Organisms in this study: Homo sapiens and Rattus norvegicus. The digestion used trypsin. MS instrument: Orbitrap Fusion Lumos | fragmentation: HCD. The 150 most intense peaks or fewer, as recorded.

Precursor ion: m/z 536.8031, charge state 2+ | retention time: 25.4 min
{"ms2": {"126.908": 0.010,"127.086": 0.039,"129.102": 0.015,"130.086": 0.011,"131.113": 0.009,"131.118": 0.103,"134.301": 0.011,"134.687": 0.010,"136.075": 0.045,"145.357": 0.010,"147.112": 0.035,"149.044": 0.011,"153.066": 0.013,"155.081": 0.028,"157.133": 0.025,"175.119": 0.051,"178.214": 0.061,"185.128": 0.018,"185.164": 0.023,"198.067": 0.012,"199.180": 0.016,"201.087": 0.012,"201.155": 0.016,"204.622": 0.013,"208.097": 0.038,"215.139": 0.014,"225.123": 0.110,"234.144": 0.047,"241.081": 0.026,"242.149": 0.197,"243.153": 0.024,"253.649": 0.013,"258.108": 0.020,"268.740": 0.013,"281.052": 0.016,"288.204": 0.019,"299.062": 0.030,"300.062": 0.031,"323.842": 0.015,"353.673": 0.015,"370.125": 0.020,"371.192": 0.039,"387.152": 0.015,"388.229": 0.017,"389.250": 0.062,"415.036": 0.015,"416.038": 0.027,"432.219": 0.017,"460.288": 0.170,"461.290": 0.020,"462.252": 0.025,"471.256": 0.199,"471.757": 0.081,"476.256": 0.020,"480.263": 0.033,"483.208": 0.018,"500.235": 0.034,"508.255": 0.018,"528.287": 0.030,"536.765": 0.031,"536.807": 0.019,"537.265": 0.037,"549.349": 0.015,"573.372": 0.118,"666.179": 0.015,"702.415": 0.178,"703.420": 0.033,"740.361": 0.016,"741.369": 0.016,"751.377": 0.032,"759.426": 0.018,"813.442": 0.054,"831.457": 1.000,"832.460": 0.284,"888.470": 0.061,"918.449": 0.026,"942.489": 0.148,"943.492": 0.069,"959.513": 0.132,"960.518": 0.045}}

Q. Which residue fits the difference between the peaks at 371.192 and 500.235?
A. Between the peaks lies a gap of 129.043, matching glutamate (E), for which the residue mass is 129.043.

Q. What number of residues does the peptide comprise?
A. Number of residues: 9.

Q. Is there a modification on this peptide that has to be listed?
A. No, none.

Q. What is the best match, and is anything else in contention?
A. IQEELATLR
ID confidence: 0.99

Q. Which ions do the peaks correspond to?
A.
* 157.133 = internal LA-28
* 175.119 = y1
* 185.128 = internal LA
* 215.139 = internal TL
* 225.123 = b2-17
* 242.149 = b2
* 243.153 = b2 M+1
* 258.108 = internal QE
* 288.204 = y2
* 371.192 = b3
* 387.152 = internal QEE
* 389.250 = y3
* 460.288 = y4
* 461.290 = y4 M+1
* 471.256 = y8-18^2+
* 471.757 = y8-18^2+ M+1
* 480.263 = y8^2+
* 483.208 = b4-17
* 500.235 = b4
* 528.287 = p-17^2+
* 536.807 = p^2+
* 573.372 = y5
* 702.415 = y6
* 703.420 = y6 M+1
* 813.442 = y7-18
* 831.457 = y7
* 832.460 = y7 M+1
* 942.489 = y8-17
* 943.492 = y8-17 M+1
* 959.513 = y8
* 960.518 = y8 M+1

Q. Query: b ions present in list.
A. b2, b3 and b4.

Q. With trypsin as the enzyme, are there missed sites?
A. No site was missed.